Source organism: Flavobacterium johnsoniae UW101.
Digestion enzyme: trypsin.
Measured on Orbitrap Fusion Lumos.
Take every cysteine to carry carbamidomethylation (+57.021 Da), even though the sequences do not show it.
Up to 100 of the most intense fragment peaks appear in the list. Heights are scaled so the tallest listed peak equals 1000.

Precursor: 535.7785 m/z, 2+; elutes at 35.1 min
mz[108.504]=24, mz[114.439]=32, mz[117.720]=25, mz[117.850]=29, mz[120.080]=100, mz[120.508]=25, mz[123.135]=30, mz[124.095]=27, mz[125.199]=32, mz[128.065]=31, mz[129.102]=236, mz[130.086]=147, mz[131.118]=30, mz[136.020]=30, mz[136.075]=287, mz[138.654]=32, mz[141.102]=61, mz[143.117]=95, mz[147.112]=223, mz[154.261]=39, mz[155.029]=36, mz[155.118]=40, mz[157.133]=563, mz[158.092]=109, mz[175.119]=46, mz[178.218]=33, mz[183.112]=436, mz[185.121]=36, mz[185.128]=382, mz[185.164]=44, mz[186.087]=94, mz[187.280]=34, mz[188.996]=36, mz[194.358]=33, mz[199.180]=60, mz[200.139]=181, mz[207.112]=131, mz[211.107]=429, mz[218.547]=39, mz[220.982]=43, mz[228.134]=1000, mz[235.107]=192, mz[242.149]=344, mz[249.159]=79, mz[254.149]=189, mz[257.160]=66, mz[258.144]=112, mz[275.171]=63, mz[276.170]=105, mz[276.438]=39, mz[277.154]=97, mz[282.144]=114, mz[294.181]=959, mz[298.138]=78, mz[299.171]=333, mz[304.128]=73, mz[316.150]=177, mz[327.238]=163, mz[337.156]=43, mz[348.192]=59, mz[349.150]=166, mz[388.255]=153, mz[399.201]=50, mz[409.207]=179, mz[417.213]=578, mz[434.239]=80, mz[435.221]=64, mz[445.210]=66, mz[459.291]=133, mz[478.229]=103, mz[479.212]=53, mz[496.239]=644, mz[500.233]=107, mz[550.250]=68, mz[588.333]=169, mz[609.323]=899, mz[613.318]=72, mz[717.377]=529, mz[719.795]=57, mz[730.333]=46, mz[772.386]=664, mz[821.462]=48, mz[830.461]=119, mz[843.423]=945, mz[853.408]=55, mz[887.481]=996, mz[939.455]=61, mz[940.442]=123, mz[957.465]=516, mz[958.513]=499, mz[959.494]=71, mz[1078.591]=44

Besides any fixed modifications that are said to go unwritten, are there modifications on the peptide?
No, none.

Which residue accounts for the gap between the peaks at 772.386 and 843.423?
Gap of 71.037 observed, consistent with residue mass 71.037 for alanine (A).

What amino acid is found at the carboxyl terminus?
Lysine [K].

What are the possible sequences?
{"LNAYISDFK": 0.99}

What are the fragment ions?
b2 at 228.13 | y2 at 294.18 | y7 at 843.42 | y5 at 609.32 | y6 at 772.39 | y4 at 496.24 | y8 at 957.47 | b2-17 at 211.11 | b3 at 299.17 | imm(Y) at 136.08 | y1-18 at 129.10 | y1 at 147.11 | int AY at 235.11 | a2 at 200.14 | y3 at 409.21 | int ISD at 316.15 | int NAY at 349.15 | y1-17 at 130.09 | int AY-28 at 207.11 | y8-17 at 940.44 | b3-17 at 282.14 | int NA-28 at 158.09 | y2-18 at 276.17 | y4-18 at 478.23 | imm(F) at 120.08 | y2-17 at 277.15 | int NA at 186.09 | int ISD-18 at 298.14 | b4-17 at 445.21 | int AYIS at 435.22 | y8-18 at 939.46 | int AYI at 348.19 | y4-17 at 479.21

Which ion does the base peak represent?
m/z 228.134 is labelled b2, which refers to the first 2 residues (LN), charge 1+.